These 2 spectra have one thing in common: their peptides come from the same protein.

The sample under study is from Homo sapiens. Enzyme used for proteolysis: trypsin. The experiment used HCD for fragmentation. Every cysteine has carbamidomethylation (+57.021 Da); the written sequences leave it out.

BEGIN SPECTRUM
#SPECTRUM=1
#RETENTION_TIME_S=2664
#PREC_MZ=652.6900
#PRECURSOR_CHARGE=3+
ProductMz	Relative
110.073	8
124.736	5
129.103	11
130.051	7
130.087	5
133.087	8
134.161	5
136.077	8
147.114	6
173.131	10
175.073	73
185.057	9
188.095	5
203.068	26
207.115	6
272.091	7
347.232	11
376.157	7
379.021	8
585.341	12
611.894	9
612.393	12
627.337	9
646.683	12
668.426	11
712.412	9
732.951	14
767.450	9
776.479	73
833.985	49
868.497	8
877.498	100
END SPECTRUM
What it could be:
1. DSSDSELLRDILHKTVK (prob. 99%)
Fragment annotation: 877.498 -> y15++ | 776.479 -> y13++ | 175.073 -> a2 | 833.985 -> y14++ | 203.068 -> b2 | 732.951 -> y12++ | 612.393 -> y5 | 646.683 -> precursor-H2O+++ | 585.341 -> y15+++ | 347.232 -> y3 | 129.103 -> y1-H2O | 668.426 -> y11++ | 767.450 -> y13-H2O++ | 611.894 -> y10++ | 185.057 -> b2-H2O | 110.073 -> Imm-H | 868.497 -> y15-H2O++ | 272.091 -> b3-H2O | 147.114 -> y1 | 130.087 -> y1-NH3

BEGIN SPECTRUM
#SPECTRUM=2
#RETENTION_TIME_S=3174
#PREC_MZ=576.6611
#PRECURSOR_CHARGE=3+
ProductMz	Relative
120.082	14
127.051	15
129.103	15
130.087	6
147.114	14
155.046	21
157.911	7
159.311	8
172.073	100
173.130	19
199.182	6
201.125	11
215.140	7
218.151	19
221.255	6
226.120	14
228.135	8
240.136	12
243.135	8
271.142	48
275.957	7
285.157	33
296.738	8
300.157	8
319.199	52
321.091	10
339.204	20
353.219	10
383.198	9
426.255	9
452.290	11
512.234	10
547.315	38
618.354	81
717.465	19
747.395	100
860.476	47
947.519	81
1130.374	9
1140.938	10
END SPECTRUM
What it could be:
1. GNVLLNGLSLEADITAK (prob. 99%)
Fragment annotation: 172.073 -> b2 | 747.395 -> y7 | 618.354 -> y6 | 947.519 -> y9 | 319.199 -> y3 | 271.142 -> b3 | 860.476 -> y8 | 547.315 -> y5 | 285.157 -> LNG internal | 155.046 -> b2-NH3 | 218.151 -> y2 | 129.103 -> y1-H2O | 147.114 -> y1 | 201.125 -> y2-NH3 | 228.135 -> LN internal | 243.135 -> LE internal | 300.157 -> ADI internal | 215.140 -> IT internal | 130.087 -> y1-NH3

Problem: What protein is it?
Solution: Protein-lysine N-methyltransferase EEF2KMT (EEF2KMT, Q96G04).

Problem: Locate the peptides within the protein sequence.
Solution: DSSDSELLRDILHKTVK (40-56), GNVLLNGLSLEADITAK (199-215).

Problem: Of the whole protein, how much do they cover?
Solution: 10% of the protein: 34 of 330 residues.